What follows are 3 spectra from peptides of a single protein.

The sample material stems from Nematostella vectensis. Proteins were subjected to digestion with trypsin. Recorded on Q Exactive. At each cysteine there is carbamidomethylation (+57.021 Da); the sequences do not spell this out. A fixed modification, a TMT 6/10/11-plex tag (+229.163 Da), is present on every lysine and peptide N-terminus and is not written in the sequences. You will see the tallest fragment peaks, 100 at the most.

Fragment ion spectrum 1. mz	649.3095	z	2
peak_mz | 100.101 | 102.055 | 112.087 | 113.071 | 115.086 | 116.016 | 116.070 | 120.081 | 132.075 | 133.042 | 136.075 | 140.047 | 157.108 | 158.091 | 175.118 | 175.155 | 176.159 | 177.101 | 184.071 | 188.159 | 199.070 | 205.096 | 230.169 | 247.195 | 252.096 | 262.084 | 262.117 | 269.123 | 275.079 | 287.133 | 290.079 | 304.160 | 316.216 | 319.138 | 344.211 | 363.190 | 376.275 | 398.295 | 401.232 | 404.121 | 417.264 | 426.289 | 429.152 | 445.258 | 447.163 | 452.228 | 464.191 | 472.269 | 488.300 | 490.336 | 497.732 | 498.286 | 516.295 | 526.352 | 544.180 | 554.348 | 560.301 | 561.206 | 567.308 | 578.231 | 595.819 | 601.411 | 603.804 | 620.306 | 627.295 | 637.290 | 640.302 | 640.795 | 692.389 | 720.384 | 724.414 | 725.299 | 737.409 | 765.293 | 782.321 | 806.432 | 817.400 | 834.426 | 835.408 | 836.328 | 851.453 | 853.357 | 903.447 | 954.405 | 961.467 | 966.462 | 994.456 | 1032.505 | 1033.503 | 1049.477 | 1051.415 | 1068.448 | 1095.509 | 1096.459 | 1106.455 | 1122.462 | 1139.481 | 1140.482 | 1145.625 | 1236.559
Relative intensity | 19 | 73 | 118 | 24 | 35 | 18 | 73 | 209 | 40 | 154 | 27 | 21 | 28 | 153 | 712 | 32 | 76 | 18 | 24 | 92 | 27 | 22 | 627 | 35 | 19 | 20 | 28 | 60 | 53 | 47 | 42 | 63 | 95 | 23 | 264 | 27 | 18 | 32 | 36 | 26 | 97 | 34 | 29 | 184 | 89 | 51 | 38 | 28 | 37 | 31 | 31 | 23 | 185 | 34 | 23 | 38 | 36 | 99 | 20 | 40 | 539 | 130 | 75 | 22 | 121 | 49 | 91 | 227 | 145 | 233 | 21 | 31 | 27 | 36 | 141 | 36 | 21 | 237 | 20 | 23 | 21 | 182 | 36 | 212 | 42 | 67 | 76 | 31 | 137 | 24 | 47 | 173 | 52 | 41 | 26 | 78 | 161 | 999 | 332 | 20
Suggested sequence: NTAGFNCER
ID confidence: 99%
Competing matches: nothing close
Peak identities: imm(E) 102.06, imm(R-17) 112.09, imm(F) 120.08, imm(C(cam)) 133.04, y1-18 157.11, y1-17 158.09, y1 175.12, int. GF-28 177.10, int. GF 205.10, whole tag 230.17, int. CE-28 262.08, int. FN 262.12, int. NC 275.08, y2-17 287.13, int. CE 290.08, y2 304.16, a1 316.22, int. GFN 319.14, b1 344.21, int. NCE 404.12, a2 417.26, b2 445.26, y3-17 447.16, y3 464.19, a3 488.30, b3-18 498.29, b3 516.30, y4-17 561.21, y4 578.23, precursor-18^2 640.30, precursor-17^2 640.80, a5 692.39, b5 720.38, y5 725.30, y6-17 765.29, y6 782.32, a6 806.43, b6-17 817.40, b6 834.43, y7-17 836.33, y7 853.36, y8 954.41, a7 966.46, b7 994.46

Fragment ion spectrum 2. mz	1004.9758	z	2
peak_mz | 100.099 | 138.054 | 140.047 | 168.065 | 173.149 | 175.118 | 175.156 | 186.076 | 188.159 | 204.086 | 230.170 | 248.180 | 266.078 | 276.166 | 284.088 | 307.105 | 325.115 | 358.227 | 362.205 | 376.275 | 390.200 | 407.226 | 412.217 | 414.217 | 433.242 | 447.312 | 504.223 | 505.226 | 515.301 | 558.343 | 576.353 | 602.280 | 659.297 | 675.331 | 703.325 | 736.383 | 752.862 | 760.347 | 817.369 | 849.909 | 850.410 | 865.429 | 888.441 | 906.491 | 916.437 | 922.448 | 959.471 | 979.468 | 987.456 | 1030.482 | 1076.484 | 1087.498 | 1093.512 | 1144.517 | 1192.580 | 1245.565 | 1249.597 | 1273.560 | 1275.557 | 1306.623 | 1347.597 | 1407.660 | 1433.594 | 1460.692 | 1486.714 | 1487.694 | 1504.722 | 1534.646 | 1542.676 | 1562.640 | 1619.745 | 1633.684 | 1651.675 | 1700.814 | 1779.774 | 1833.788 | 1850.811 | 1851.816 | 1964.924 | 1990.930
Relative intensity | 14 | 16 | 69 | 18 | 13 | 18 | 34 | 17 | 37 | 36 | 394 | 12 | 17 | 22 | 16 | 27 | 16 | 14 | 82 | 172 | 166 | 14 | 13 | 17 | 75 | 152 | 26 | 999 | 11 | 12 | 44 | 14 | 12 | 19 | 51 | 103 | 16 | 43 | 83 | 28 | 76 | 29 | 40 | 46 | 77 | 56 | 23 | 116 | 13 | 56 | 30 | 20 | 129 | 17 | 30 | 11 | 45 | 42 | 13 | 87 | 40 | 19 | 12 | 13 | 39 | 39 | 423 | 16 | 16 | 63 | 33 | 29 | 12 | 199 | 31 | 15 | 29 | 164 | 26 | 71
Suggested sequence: CDPTGGVNGGECEAK
ID confidence: 99%
Competing matches: nothing close
Peak identities: whole tag 230.17, a1 362.21, y1 376.28, b1 390.20, int. PTGGV 412.22, y2 447.31, b2 505.23, y3-18 558.34, y3 576.35, b3 602.28, a4 675.33, b4 703.33, y4 736.38, y13^2 752.86, b5 760.35, b6 817.37, y5 865.43, a7 888.44, b7 916.44, y6 922.45, y7 979.47, b8 1030.48, y8-17 1076.48, b9 1087.50, y8 1093.51, b10 1144.52, y9 1192.58, a11 1245.57, y10 1249.60, b11 1273.56, y11 1306.62, y12 1407.66, b12 1433.59, y13-18 1486.71, y13-17 1487.69, y13 1504.72, a13 1534.65, b13 1562.64, y14 1619.75, b14 1633.68

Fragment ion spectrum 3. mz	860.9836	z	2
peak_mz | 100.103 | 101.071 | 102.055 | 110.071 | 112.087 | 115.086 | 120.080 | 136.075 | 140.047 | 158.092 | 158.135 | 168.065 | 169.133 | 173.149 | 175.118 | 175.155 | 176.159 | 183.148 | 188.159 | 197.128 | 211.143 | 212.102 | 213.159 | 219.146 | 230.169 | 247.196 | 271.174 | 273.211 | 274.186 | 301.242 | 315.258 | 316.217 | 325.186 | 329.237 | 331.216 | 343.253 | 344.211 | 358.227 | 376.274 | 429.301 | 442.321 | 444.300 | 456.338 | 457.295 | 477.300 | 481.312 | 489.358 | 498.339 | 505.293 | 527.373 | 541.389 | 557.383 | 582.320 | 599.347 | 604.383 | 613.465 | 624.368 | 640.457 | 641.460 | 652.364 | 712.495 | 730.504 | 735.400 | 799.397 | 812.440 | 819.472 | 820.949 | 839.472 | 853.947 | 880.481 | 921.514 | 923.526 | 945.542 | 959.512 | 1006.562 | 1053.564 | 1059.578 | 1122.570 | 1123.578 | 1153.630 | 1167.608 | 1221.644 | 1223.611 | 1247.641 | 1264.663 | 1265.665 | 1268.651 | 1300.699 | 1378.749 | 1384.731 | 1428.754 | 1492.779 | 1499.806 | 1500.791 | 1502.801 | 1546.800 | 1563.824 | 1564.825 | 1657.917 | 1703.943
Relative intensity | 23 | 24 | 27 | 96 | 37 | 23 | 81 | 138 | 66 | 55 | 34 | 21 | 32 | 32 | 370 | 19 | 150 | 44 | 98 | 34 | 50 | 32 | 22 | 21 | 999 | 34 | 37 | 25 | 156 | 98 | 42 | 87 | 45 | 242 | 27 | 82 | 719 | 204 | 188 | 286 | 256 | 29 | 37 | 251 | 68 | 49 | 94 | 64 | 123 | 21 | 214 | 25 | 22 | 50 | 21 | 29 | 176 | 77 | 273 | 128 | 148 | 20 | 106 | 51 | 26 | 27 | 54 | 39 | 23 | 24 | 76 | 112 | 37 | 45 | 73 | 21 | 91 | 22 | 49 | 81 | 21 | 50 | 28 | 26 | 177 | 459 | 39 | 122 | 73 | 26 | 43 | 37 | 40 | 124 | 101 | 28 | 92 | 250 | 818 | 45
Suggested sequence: NIPNSGFYTPLLR
ID confidence: 99%
Competing matches: nothing close
Peak identities: imm(R-17) 112.09, imm(F) 120.08, imm(Y) 136.08, y1-17 158.09, y1 175.12, whole tag 230.17, y2-17 271.17, a1 316.22, int. IPN 325.19, b1 344.21, a2 429.30, b2 457.30, y4-17 481.31, y4 498.34, b6 812.44, b7 959.51, y9 1053.56, b8 1122.57, y10 1167.61, b9 1223.61, y11-17 1247.64, y11 1264.66

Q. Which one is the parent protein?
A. Laminin subunit beta-1 (NEMVEDRAFT_v1g187372, A7S9X8).